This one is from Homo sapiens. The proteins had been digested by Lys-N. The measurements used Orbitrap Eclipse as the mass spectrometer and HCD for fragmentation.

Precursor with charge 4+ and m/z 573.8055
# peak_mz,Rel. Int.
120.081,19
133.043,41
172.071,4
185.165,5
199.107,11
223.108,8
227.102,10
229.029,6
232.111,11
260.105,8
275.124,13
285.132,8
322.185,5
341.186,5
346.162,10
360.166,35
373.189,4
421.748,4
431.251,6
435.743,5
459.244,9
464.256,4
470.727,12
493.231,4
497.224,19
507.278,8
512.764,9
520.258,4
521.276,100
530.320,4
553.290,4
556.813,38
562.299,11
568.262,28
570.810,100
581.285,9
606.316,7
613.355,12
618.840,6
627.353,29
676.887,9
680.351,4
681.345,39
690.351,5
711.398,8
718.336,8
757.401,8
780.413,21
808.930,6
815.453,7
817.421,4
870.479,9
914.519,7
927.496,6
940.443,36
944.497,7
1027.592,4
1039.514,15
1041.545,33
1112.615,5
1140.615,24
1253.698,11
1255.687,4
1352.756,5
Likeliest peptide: PENFRLLGNVLVC(+57.02)VLAHHFG
Confidence: 0.99
Molecular formula: C105H162N30O26S
Calculated monoisotopic mass: 2291.1997 Da
Precursor error: -3.0 ppm
Intensity explained: 81%
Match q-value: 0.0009
Observed mass: 2291.193 Da
Cleavage: one end was not made by the enzyme
Order taken from the database: P1-E2, N3-L6, F19-G20
Peaks accounted for: 570.810 -> b(10) 2+; 521.276 -> b(9) 2+; 133.043 -> imm. C(cam); 681.345 -> y(6); 940.443 -> y(8); 360.166 -> y(3); 1041.545 -> b(9); 627.353 -> b(11) 2+; 568.262 -> y(5); 1140.615 -> b(10); 780.413 -> y(7); 120.081 -> imm. F; 497.224 -> y(4); 1039.514 -> y(9); 275.124 -> int. HH; 470.727 -> y(8) 2+; 232.111 -> int. VC(+57.02)-CO; 1253.698 -> b(11); 199.107 -> a(2); 562.299 -> b(10)-NH3 2+; 227.102 -> b(2); 346.162 -> int. AHH; 459.244 -> int. LAHH; 512.764 -> b(9)-NH3 2+; 870.479 -> b(7); 676.887 -> b(12) 2+; 260.105 -> int. VC(+57.02); 285.132 -> int. HF; 223.108 -> y(2); 757.401 -> b(6); 927.496 -> b(8); 618.840 -> b(11)-NH3 2+; 435.743 -> b(7) 2+; 1352.756 -> b(12); 322.185 -> int. LAH; 1112.615 -> a(10); 172.071 -> int. GN; 520.258 -> y(9) 2+; 373.189 -> int. LVC(+57.02); 464.256 -> b(8) 2+; 493.231 -> int. AHHF